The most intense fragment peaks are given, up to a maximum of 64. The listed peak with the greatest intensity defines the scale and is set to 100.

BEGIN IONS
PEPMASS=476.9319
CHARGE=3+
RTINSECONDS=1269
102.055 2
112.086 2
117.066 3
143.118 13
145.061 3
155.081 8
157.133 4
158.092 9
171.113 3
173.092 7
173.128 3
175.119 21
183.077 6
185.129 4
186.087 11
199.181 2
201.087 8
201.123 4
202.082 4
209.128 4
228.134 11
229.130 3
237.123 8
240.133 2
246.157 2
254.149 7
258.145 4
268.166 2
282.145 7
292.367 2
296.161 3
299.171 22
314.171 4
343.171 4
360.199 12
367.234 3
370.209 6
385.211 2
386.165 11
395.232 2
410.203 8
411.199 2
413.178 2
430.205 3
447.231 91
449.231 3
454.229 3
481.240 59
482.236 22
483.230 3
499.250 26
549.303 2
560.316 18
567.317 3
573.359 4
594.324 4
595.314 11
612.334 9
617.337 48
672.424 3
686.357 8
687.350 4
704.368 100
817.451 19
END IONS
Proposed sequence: EALNALISGISNAR - 0.99
Monoisotopic mass: 1427.7732 Da; Precursor mass error: +0.4 ppm; Bonds covered: 11 of 13; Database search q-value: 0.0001; Source protein: phospholipase D (pld, A0A377RMW2); Location: 36-49
Peaks accounted for:
175.119,y1
246.157,y2
360.199,y3
447.231,y4
560.316,y5
617.337,y6
704.368,y7
817.451,y8
201.087,b2
314.171,b3
499.250,b5
612.334,b6
158.092,y1-NH3
229.130,y2-NH3
343.171,y3-NH3
430.205,y4-NH3
686.357,y7-H2O
549.303,y11-H2O++
183.077,b2-H2O
296.161,b3-H2O
410.203,b4-H2O
481.240,b5-H2O
594.324,b6-H2O
595.314,b6-NH3
102.055,a1
173.092,a2
117.066,internal SG-CO
143.118,internal GI-CO
145.061,internal SG
157.133,internal AL-CO
171.113,internal GI
173.128,internal IS-CO
185.129,internal AL
186.087,internal NA
201.123,internal IS
202.082,internal SN
228.134,internal LN
240.133,internal ISG-H2O
258.145,internal ISG
299.171,internal ALN
370.209,internal ALNA
112.086,imm(R-NH3)

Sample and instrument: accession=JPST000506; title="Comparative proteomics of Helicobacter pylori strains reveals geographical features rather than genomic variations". Sample details: organism: Helicobacter pylori. The digest was prepared with trypsin.